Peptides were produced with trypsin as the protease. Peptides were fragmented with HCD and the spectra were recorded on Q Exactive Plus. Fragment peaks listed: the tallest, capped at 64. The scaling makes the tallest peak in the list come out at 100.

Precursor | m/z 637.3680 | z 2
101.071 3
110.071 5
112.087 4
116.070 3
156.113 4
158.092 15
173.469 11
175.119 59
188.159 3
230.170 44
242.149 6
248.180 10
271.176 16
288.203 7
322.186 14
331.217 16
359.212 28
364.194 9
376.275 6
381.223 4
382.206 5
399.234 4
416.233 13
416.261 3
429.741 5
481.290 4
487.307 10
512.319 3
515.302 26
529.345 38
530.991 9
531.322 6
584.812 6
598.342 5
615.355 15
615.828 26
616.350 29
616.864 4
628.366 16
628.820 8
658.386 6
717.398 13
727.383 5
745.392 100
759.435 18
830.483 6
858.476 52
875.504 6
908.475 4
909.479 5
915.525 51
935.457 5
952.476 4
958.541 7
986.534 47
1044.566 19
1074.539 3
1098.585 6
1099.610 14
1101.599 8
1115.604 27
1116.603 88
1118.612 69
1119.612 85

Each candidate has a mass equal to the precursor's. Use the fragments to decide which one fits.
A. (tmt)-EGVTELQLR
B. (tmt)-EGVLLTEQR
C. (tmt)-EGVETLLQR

A fits best. How many b and y ions match? 15 for A, 7 for B and 11 for C.

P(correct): 99%
Fragment ions: y1+ at 175.119, y2+ at 288.203, y3+ at 416.261, y4+ at 529.345, y5+ at 658.386, y6+ at 759.435, y8+ at 915.525, b1+ at 359.212, b2+ at 416.233, b3+ at 515.302, b4+ at 616.350, b5+ at 745.392, b6+ at 858.476, b7+ at 986.534, b8+ at 1099.610, y1-NH3+ at 158.092, y2-NH3+ at 271.176, y3-NH3+ at 399.234, y4-NH3+ at 512.319, b4-H2O+ at 598.342, b5-H2O+ at 727.383, a1+ at 331.217, a3+ at 487.307, a5+ at 717.398, a6+ at 830.483, a7+ at 958.541, prec-H2O++ at 628.366, internal-LQ at 242.149, Q immonium at 101.071, R-NH3 immonium at 112.087, whole tag at 230.170